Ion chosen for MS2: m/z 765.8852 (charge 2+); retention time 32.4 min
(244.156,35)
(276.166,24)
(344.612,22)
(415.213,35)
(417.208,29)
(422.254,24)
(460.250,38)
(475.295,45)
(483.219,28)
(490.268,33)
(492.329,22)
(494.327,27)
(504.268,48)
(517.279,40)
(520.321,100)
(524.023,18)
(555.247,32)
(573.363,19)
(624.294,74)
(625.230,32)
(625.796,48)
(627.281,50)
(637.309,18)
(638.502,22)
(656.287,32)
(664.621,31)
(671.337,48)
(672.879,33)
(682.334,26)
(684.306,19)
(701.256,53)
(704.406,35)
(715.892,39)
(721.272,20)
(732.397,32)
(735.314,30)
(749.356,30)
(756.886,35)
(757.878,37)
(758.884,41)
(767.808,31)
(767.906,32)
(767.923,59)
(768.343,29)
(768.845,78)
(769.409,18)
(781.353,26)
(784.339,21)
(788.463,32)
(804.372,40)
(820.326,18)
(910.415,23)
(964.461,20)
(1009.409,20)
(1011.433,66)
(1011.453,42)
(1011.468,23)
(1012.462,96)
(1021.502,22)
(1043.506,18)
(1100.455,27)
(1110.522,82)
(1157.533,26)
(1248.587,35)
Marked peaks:
y6: 781.353
y7 +E: 910.415
y8 +T: 1011.468
y9 +V: 1110.522
y10++ +H: 624.294
b5: 520.321
b10: 1157.533
b7-H2O: 732.397
b11-H2O++: 627.281
a5: 492.329
precursor-H2O++: 756.886
Call: IGLHVTEYEDNLK (good)
Calculated mass: 1529.7726 Da
Share of listed intensity explained: 22%
Cleavages seen: 6 of 12
Neutral mass: 1529.756 Da

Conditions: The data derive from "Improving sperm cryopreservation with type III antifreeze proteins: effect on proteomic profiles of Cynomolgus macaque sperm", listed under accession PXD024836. Sample conditions: organism: Macaca fascicularis; material: sperm. Digestion enzyme: trypsin. These spectra were measured on timsTOF Pro.